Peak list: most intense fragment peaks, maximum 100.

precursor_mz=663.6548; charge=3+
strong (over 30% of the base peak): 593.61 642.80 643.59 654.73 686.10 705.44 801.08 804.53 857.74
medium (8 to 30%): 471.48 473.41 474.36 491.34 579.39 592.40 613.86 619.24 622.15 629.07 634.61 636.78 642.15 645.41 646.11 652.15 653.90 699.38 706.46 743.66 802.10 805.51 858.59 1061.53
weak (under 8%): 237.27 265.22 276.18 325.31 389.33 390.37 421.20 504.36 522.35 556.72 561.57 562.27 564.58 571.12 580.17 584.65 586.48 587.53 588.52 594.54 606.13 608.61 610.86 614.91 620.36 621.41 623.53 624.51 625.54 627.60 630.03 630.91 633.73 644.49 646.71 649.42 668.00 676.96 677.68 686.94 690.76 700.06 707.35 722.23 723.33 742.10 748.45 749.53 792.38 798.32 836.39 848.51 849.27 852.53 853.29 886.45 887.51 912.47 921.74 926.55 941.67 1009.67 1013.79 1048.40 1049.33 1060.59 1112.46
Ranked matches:
- M(ox)KLDDENWHVLTTSQR: high
Modified residues: oxidation on M1
Calculated mass: 1987.9422 Da
Mass error: +0.2 ppm
Observed mass: 1987.943 Da
Assignments:
m/z 276.18: b2
m/z 389.33: b3
m/z 471.48: y8++
m/z 491.34: y4
m/z 504.36: b4
m/z 592.40: y5
m/z 593.61: b9++
m/z 619.24: b5
m/z 620.36: b5 isotope
m/z 621.41: y10++
m/z 642.80: b10++
m/z 686.10: y11++
m/z 699.38: b11++
m/z 705.44: y6
m/z 706.46: y6 isotope
m/z 743.66: y12++
m/z 748.45: b6
m/z 801.08: y13++
m/z 804.53: y7
m/z 805.51: y7 isotope
m/z 857.74: y14++
m/z 1048.40: b8
m/z 1049.33: b8 isotope

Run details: The study's record names Bathymodiolus thermophilus and Bathymodiolus azoricus. Recorded for this sample: material: gill tissue. Protein cleavage by trypsin. Fragments were measured at unit resolution, so match them within 0.5 m/z.